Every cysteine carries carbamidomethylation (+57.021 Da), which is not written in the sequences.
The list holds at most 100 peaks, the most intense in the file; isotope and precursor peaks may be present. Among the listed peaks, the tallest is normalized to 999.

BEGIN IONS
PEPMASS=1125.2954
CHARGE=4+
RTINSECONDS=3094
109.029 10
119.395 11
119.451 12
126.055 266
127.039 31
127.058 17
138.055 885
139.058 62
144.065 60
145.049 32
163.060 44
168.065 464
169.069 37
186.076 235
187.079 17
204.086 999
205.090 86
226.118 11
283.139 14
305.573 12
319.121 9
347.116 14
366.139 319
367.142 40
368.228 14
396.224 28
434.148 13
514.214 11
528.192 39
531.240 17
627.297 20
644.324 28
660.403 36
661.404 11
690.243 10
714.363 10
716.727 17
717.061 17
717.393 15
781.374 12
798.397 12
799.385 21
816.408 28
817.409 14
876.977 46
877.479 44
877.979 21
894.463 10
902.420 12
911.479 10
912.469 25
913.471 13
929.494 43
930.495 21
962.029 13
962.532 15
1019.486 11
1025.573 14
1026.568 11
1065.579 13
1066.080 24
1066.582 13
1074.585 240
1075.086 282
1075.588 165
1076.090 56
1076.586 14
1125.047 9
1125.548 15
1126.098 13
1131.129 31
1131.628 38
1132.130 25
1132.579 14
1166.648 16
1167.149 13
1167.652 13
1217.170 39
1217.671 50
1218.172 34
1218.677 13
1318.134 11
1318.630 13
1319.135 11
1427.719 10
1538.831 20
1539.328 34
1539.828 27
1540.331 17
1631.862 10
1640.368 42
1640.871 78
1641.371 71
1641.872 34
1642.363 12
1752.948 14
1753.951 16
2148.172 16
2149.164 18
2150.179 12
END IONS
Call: ISDTN[Glycan:HexNAc3Hex5]ITAIPQGLPTSLTEVHLDGNKITK selected as M+2
Conf.: good, 90%
Modifications: an N-glycan of composition HexNAc3Hex5 on N5
Chemical formula: C188H315N39O86
Calculated mass: 4495.1474 Da
Matched intensity: 89%
Protein match: Decorin (Dcn, P28654)
Protein positions: 202-230
Taxon: Mus musculus
Measured neutral mass: 4497.152 Da (M+2 peak)
Marked peaks: 204.086 ox HexNAc; 138.055 ox HexNAc fragment; 168.065 ox HexNAc-2H2O; 366.139 ox HexHexNAc; 1075.086 y20^2 13C; 1074.585 y20^2; 186.076 ox HexNAc-H2O; 1075.588 y20^2 13C2; 205.090 ox HexNAc 13C; 1640.871 Y1^2 13C; 1641.371 Y1^2 13C2; 139.058 ox HexNAc fragment 13C; 144.065 ox HexNAc fragment; 1076.090 y20^2 13C3; 1217.671 y23^2 13C; 876.977 y16^2; 877.479 y16^2 13C; 929.494 b9; 1640.368 Y1^2; 367.142 ox HexHexNAc 13C; 1217.170 y23^2; 528.192 ox Hex2HexNAc; 1131.628 y21^2 13C; 169.069 ox HexNAc-2H2O 13C; 660.403 y6; 1641.872 Y1^2 13C3; 1218.172 y23^2 13C2; 1539.328 Y0^2 13C; 1131.129 y21^2; 816.408 b8; 644.324 b6; 396.224 IPQG internal; 1539.828 Y0^2 13C2; 1132.130 y21^2 13C2; 912.469 b9-17; 1066.080 y20-17^2; 799.385 b8-17; 877.979 y16^2 13C2; 930.495 b9 13C; 627.297 b6-17; 1538.831 Y0^2; 2149.164 y20 13C; 531.240 b5; 716.727 y20^3; 1540.331 Y0^2 13C3; 187.079 ox HexNAc-H2O 13C; 717.061 y20^3 13C; 1753.951 y16 13C; 1166.648 y22^2; 2148.172 y20; 962.532 y18^2 13C; 717.393 y20^3 13C2; 1752.948 y16; 817.409 b8 13C; 283.139 PQG internal; 1025.573 y9; 962.029 y18^2; 1066.582 y20-17^2 13C; 1167.149 y22^2 13C; 913.471 b9-17 13C; 1167.652 y22^2 13C2; 1065.579 y20-18^2; 1218.677 y23^2 13C3; 798.397 b8-18; 2150.179 y20 13C2; 1026.568 y9 13C; 661.404 y6 13C; 514.214 b5-17; 226.118 PQ internal; 911.479 b9-18

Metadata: Sample origin: Mus musculus. Recorded for this sample: treatment: pulsed SILAC heavy lysine diet. enzyme=trypsin. Frag. method: HCD.